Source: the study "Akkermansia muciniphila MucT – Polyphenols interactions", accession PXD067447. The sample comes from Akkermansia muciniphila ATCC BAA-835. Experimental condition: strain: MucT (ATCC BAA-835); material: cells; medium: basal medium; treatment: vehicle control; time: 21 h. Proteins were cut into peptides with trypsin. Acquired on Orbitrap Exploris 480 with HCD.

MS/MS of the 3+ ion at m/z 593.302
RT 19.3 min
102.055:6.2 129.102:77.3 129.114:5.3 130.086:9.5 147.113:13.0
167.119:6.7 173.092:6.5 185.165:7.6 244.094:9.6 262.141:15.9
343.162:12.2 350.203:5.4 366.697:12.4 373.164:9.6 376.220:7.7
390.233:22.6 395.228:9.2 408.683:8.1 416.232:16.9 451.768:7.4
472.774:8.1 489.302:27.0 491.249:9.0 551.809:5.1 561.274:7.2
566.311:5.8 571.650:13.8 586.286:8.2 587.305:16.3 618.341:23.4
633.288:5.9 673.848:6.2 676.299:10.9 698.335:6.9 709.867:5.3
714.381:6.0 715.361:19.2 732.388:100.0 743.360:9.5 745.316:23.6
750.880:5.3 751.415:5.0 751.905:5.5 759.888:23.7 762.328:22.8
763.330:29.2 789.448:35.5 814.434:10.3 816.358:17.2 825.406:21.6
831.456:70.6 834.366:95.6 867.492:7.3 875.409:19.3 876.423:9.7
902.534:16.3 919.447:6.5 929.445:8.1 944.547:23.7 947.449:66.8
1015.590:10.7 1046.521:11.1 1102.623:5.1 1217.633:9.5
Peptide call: KMTAEDSALVNEVKDK (good, 90%)
Molecular formula: C74H128N20O28S
Calculated monoisotopic mass: 1776.8928 Da
Cleavages seen: 14 of 15
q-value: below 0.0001
Source protein: Tetratricopeptide TPR_2 repeat protein (Amuc_0544, B2UP12)
Organism: Akkermansia muciniphila
Observed mass: 1776.884 Da
Stretches of unproven order: T3-A4
Identified fragments:
102.055,immonium E
129.102,y(1)-H2O
130.086,y(1)-NH3
147.113,y(1)
173.092,internal TA
244.094,internal NE
262.141,y(2)
343.162,internal VNE
366.697,y(6)++
373.164,b(7)-H2O++
390.233,y(3)
408.683,b(8)-H2O++
416.232,y(7)++
472.774,y(8)++
489.302,y(4)
551.809,y(10)++
561.274,b(5)
587.305,precursor-H2O+++
618.341,y(5)
673.848,y(12)++
676.299,b(6)
714.381,y(6)-H2O
715.361,y(6)-NH3
732.388,y(6)
745.316,b(7)-H2O
750.880,y(14)-H2O++
759.888,y(14)++
763.330,b(7)
814.434,y(7)-NH3
816.358,b(8)-H2O
825.406,y(15)++
831.456,y(7)
834.366,b(8)
929.445,b(9)-H2O
944.547,y(8)
947.449,b(9)
1015.590,y(9)
1046.521,b(10)
1102.623,y(10)
1217.633,y(11)
Apparently also in the isolation window: KM(+15.99)EEVEIIGIKDTQK/3 at m/z 592.99, with y(3) 376.220, y(4) 491.249, b(5) 633.288, y(7) 789.448, y(8) 902.534